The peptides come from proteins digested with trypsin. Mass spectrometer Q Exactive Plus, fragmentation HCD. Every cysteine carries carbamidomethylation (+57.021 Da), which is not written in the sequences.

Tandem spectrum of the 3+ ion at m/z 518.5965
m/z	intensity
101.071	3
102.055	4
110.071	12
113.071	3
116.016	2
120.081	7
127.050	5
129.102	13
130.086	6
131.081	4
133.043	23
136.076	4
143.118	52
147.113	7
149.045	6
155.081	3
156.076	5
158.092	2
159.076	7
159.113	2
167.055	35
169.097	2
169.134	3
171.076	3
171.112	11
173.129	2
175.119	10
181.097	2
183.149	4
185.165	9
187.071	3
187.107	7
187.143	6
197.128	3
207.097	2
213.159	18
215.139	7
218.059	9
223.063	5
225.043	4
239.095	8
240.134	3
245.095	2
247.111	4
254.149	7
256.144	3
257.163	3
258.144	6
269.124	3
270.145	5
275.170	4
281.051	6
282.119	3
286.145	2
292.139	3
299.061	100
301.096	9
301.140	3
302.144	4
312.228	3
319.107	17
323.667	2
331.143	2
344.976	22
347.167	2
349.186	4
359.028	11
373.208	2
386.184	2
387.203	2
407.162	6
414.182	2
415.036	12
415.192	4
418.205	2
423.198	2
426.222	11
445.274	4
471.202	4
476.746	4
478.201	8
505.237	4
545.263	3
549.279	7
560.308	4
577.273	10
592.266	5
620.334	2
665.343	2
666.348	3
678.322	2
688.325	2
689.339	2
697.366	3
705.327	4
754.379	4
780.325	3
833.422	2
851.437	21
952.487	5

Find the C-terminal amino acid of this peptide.
It is lysine (K).

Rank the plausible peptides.
AVCGTLTPGHDAVQK
How sure: very strong, 99%

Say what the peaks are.
101.071 imm Q | 110.071 imm H | 129.102 y1-H2O | 130.086 y1-NH3 | 133.043 imm C(cam) | 143.118 a2 | 147.113 y1 | 171.112 b2 | 257.163 y2-H2O | 258.144 y2-NH3 | 275.170 y2 | 292.139 internal PGH | 301.096 internal CGT-H2O | 319.107 internal CGT | 331.143 b3 | 349.186 y6^2+ | 373.208 internal GTLT | 423.198 internal HDAV | 426.222 y8^2+ | 445.274 y4 | 471.202 b5-H2O | 476.746 y9^2+ | 478.201 internal PGHDA | 560.308 y5 | 577.273 internal PGHDAV | 697.366 y6 | 754.379 y7 | 833.422 y8-H2O | 851.437 y8 | 952.487 y9

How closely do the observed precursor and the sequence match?
The deviation from the calculated m/z of 518.5962 is +0.6 ppm.

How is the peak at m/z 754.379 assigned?
What appears at m/z 754.379 is y7, namely the last 7 residues (GHDAVQK), charge 1+.

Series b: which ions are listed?
b2 and b3.